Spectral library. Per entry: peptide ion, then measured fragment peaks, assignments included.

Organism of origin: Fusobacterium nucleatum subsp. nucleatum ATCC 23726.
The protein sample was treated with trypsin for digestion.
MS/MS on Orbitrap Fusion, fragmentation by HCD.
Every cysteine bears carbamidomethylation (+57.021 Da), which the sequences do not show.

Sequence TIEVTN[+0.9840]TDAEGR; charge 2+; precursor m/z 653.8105
129.102 <0.06>
173.446 <0.21>
175.120 <0.05> = y1
183.113 <0.05> = internal-VT-18
187.144 <1.00> = a2
187.183 <0.04>
201.123 <0.16> = internal-VT
215.139 <0.43> = b2
229.118 <0.07> = internal-EV
232.142 <0.10> = y2
243.135 <0.03> = internal-IE
312.153 <0.04>
344.182 <0.30> = b3
373.176 <0.04>
417.223 <0.06>
432.221 <0.22> = y4
432.690 <0.04> = y8^2
433.216 <0.06>
547.245 <0.09> = y5
548.263 <0.03>
565.315 <0.04>
622.266 <0.03>
628.286 <0.07>
630.319 <0.06>
648.296 <0.39> = y6
738.362 <0.03>
746.305 <0.04> = y7-17
763.317 <0.27> = y7
802.383 <0.08>
803.366 <0.05>
847.335 <0.03> = y8-17
864.366 <0.52> = y8
904.410 <0.05>
915.455 <0.06>
916.438 <0.03>
923.459 <0.04>
963.430 <0.21> = y9
1074.456 <0.09> = y10-18
1092.476 <0.34> = y10
1094.494 <0.08>
Match probability: 99%

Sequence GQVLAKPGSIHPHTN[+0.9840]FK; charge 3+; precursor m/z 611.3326
147.113 <0.22> = y1
169.062 <0.22> = b2-17
173.433 <0.17>
186.088 <1.00> = b2
186.124 <0.10>
200.140 <0.23> = internal-AK
213.162 <0.09> = internal-VL
235.121 <0.17> = internal-HP
273.137 <0.09>
276.171 <0.07>
285.159 <0.45> = b3
294.184 <0.56> = y2
301.131 <0.08>
346.249 <0.07>
356.196 <0.07>
451.199 <0.18> = internal-PHTN[+0.9840]
464.269 <0.08>
492.264 <0.22> = internal-PGSIH
493.259 <0.07>
510.264 <0.11> = y4
609.317 <0.06> = y11-18^2
618.325 <0.40> = y11^2
620.365 <0.06>
647.326 <0.10> = y5
682.367 <0.13> = y12^2
717.890 <0.07> = y13^2
726.368 <0.11> = y6-18
744.383 <0.58> = y6
746.378 <0.06>
770.426 <0.06>
774.435 <0.07> = y14^2
774.936 <0.08> = y14^2 isotope
881.449 <0.08> = y7
942.466 <0.27>
951.570 <0.06> = b10
1088.636 <0.06> = b11
1089.579 <0.08>
1138.600 <0.06>
1217.612 <0.08> = y11-18
1235.641 <0.49> = y11
Match probability: 99%